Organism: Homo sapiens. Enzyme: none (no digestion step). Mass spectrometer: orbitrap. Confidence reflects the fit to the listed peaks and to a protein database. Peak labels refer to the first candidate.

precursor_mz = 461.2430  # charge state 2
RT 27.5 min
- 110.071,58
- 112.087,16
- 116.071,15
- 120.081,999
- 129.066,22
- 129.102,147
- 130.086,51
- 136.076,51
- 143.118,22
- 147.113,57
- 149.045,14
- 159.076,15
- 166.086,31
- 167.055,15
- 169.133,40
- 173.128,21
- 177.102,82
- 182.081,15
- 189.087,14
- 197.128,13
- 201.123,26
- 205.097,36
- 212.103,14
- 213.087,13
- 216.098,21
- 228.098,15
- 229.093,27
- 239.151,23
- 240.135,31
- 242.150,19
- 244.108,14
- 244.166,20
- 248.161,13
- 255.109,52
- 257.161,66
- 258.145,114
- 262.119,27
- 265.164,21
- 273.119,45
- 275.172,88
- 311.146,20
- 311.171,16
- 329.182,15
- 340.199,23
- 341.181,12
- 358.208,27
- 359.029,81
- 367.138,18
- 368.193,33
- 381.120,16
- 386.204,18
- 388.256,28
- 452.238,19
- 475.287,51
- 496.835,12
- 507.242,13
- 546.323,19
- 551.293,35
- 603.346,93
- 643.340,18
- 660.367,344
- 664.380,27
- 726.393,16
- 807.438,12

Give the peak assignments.
mz,ion
147.113,y1
275.172,y2
388.256,y3
475.287,y4
546.323,y5
603.346,y6
660.367,y7
807.438,y8
262.119,b3
129.102,y1-H2O
130.086,y1-NH3
257.161,y2-H2O
258.145,y2-NH3
643.340,y7-NH3
244.108,b3-H2O
452.238,parent-H2O^2
129.066,internal-GA
159.076,internal-AS
173.128,internal-SI-CO
177.102,internal-GF-CO
201.123,internal-SI
205.097,internal-GF
216.098,internal-GAS
242.150,internal-IQ
273.119,internal-GGAS
311.171,internal-SIQ-H2O
329.182,internal-SIQ
120.081,F immonium

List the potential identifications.
1. GGFGGASIQK | 99%